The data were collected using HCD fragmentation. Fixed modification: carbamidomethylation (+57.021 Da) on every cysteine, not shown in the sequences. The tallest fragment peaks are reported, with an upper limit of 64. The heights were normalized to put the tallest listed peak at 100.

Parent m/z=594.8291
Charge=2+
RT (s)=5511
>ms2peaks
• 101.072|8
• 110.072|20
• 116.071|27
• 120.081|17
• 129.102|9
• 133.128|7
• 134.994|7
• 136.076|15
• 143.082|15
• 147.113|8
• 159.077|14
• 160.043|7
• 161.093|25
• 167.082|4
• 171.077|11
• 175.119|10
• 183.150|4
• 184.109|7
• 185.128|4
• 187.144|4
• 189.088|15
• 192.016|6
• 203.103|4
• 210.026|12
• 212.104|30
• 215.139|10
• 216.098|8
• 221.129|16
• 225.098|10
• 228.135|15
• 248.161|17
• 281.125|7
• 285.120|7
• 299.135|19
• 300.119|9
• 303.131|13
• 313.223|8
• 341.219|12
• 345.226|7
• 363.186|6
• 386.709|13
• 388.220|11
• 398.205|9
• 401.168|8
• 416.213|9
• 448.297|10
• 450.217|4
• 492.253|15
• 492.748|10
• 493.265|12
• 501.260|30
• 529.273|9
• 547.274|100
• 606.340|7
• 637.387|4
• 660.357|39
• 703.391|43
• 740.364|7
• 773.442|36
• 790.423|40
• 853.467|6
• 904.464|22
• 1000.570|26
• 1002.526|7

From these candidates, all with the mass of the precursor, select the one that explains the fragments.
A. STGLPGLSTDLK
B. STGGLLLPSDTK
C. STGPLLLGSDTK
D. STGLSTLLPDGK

Choice B (STGGLLLPSDTK).

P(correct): 99%
Peak labels: 147.113 [y(1)], 248.161 [y(2)], 363.186 [y(3)], 450.217 [y(4)], 547.274 [y(5)], 660.357 [y(6)], 773.442 [y(7)], 1000.570 [y(10)], 189.088 [b(2)], 303.131 [b(4)], 416.213 [b(5)], 129.102 [y(1)-H2O], 171.077 [b(2)-H2O], 285.120 [b(4)-H2O], 398.205 [b(5)-H2O], 161.093 [a(2)], 388.220 [a(5)], 216.098 [internal TGG], 228.135 [internal GGL], 300.119 [internal PSD], 341.219 [internal GGLL], 401.168 [internal PSDT]